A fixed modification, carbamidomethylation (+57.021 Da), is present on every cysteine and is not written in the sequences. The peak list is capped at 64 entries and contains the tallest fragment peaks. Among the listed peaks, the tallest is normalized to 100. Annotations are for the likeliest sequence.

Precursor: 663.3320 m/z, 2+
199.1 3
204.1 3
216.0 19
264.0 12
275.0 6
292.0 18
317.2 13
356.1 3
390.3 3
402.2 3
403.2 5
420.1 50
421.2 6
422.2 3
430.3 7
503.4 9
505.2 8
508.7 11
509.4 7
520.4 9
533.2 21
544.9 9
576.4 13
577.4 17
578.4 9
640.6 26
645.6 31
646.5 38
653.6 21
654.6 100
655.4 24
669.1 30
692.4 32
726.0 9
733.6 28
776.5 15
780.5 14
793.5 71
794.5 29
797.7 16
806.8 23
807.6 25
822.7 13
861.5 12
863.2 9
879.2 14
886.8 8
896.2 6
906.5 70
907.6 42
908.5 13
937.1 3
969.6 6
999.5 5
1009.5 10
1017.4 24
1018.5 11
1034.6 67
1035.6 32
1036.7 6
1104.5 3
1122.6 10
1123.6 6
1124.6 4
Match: unknown

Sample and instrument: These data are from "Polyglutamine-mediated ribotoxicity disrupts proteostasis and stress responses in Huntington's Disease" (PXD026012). Species listed for the study: Homo sapiens and Mus musculus. Sample details: method: CID, ion trap MS/MS peak list (MaxQuant). Proteins were cut into peptides with trypsin. Expect fragment mass errors of up to 0.5 m/z.